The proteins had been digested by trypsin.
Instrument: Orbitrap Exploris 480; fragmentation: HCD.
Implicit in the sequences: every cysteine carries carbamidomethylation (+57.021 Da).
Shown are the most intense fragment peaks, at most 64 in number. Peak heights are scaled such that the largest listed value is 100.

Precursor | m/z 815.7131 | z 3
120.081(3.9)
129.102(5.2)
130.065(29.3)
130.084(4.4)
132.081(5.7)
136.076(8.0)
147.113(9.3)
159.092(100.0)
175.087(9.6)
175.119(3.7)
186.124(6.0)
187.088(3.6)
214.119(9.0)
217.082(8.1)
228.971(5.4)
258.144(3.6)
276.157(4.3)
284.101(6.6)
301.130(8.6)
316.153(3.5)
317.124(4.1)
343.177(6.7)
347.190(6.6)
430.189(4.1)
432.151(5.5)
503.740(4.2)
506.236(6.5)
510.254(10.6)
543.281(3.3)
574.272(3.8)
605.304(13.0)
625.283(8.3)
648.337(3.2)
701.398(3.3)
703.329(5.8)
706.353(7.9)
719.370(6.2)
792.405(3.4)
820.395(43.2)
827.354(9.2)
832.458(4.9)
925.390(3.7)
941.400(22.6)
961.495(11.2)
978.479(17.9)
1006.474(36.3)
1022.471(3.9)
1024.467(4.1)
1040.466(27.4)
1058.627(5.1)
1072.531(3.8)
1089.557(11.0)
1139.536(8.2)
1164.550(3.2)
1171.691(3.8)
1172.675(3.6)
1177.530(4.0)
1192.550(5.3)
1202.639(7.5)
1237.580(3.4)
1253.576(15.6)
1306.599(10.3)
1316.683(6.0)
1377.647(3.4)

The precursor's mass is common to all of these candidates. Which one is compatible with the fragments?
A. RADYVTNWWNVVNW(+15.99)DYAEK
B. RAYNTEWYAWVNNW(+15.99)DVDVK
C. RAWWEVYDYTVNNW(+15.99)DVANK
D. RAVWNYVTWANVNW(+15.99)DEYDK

It is A, RADYVTNWWNVVNW(+15.99)DYAEK.

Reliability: 90%
Peak annotations:
  159.092 imm W
  820.395 b7
  1006.474 b8
  1040.466 y8
  941.400 y7
  978.479 a8
  1253.576 y10
  605.304 b5
  510.254 y4
  1306.599 b10
  147.113 y1
  827.354 y6
  214.119 int. NV
  301.130 int. NW
  625.283 y5
  1139.536 y9
  136.076 imm Y
  706.353 b6
  343.177 b3
  347.190 y3
  506.236 b4
  186.124 int. NV-CO
  703.329 b11²⁺
  432.151 int. NW(+15.99)D
  1192.550 b9
  129.102 y1-H2O
  130.084 y1-NH3
  276.157 y2
  503.740 b8²⁺
  317.124 int. NW(+15.99)
  258.144 y2-H2O
  792.405 a7
  1164.550 a9